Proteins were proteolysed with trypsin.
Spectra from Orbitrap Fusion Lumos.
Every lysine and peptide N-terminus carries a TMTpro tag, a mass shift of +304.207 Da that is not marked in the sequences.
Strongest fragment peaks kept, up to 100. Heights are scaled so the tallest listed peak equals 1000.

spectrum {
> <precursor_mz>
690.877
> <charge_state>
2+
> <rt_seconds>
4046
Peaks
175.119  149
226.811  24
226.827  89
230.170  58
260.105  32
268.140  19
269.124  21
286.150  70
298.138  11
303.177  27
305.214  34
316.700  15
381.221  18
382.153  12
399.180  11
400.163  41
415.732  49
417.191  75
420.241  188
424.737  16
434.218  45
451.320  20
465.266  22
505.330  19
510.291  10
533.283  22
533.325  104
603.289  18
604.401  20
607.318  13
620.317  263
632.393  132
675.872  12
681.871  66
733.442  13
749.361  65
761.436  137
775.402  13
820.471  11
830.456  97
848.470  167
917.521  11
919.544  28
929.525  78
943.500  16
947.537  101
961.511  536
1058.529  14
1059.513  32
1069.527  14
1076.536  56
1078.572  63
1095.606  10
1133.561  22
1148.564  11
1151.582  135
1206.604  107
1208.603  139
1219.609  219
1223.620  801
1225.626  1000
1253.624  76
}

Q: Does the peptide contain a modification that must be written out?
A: No modification to report.

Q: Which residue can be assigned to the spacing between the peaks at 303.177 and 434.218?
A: Spacing 131.041 -> methionine (M), residue mass 131.040.

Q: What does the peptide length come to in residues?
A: Its length is 9 residues.

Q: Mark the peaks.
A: 175.119 is y1, 260.105 is internal-MQ, 286.150 is y2-NH3, 303.177 is y2, 305.214 is tag ion, 417.191 is y3-NH3, 420.241 is b1, 434.218 is y3, 505.330 is a2, 533.283 is y4, 533.325 is b2, 603.289 is y5-NH3, 604.401 is a3, 620.317 is y5, 632.393 is b3, 681.871 is precursor-H2O++, 733.442 is a4, 749.361 is y6, 761.436 is b4, 820.471 is a5, 830.456 is b5-H2O, 848.470 is b5, 919.544 is a6, 929.525 is b6-H2O, 943.500 is y8-H2O, 947.537 is b6, 961.511 is y8, 1078.572 is b7

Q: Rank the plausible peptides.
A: DLVESVMQR
Confidence: almost certain

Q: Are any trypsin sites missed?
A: None were missed.